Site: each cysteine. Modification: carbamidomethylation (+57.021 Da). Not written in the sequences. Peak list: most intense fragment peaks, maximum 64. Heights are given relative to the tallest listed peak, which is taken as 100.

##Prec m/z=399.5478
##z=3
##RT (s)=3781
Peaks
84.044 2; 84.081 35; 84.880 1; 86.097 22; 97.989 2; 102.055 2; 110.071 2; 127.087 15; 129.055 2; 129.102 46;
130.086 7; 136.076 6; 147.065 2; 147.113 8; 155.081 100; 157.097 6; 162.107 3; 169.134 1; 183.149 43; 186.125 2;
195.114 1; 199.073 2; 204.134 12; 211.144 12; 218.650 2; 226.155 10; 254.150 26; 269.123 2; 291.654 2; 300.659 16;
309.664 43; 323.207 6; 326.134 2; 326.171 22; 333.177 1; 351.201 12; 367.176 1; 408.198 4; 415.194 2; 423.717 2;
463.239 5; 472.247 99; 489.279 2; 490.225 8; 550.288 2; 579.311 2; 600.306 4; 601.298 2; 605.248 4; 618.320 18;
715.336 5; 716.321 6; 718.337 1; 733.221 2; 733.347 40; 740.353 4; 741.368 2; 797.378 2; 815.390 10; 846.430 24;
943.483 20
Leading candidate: PGVPLDEREGK, 0.90
PTMs: none | Error: +1.6 ppm | Matched intensity: 91% | Neutral mass: 1195.622 Da
Peak identities: E-H2O immonium (84.044) | K-NH3 immonium (84.081) | L/I immonium (86.097) | E immonium (102.055) | a2 (127.087) | y1-H2O (129.102) | y1-NH3 (130.086) | y1 (147.113) | b2 (155.081) | internal-GV (157.097) | internal-PL-CO (183.149) | y2-H2O (186.125) | y2 (204.134) | internal-PL (211.144) | a3 (226.155) | b3 (254.150) | y5-H2O++ (300.659) | y5++ (309.664) | a4 (323.207) | internal-PLD (326.171) | y3 (333.177) | b4 (351.201) | y6++ (367.176) | internal-ERE (415.194) | y7++ (423.717) | y8-H2O++ (463.239) | y8++ (472.247) | y4 (489.279) | y10++ (550.288) | b6 (579.311) | y5-H2O (600.306) | y5-NH3 (601.298) | y5 (618.320) | y6-H2O (715.336) | y6-NH3 (716.321) | y6 (733.347) | internal-PLDERE (740.353) | y7 (846.430) | y8 (943.483)

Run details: Sample species: Caenorhabditis elegans. Recorded for this sample: material: whole animals, neuronal proteins labelled by TurboID; genotype: pkc-1(nj3) loss of function; pan-neuronal TurboID; time: young adult; extract: streptavidin-enriched proteins, total peptides. The sample was digested using trypsin. Instrument and fragmentation method: Q Exactive HF, HCD.